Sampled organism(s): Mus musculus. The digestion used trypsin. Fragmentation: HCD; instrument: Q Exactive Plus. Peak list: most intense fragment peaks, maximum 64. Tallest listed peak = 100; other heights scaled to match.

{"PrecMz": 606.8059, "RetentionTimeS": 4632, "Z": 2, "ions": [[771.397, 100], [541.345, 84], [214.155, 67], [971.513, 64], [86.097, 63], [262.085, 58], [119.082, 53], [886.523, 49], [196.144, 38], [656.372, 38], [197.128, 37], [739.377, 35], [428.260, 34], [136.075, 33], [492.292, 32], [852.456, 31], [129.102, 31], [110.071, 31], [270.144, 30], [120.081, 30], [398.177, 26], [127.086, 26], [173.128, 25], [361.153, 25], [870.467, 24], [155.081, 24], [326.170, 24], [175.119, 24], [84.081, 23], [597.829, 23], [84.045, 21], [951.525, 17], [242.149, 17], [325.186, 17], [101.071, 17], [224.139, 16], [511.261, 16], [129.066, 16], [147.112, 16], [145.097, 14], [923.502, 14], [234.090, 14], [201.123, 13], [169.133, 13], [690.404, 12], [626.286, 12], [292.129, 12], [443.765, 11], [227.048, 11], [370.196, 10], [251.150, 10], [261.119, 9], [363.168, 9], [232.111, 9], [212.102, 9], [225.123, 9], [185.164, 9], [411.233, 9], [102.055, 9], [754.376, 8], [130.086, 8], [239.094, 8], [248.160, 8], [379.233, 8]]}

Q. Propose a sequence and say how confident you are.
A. TC(cam)VILDLHNQ (0.99)

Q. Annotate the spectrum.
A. imm Q-NH3 at 84.045, imm L/I at 86.097, imm Q at 101.071, imm H at 110.071, y1-H2O at 129.066, a2 at 234.090, y2 at 261.119, b2 at 262.085, b3 at 361.153, y3 at 398.177, y4 at 511.261, y5 at 626.286, y6 at 739.377, y7 at 852.456, y8 at 951.525

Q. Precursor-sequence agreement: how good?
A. That is an error of +0.3 ppm, since the calculated m/z is 606.8057.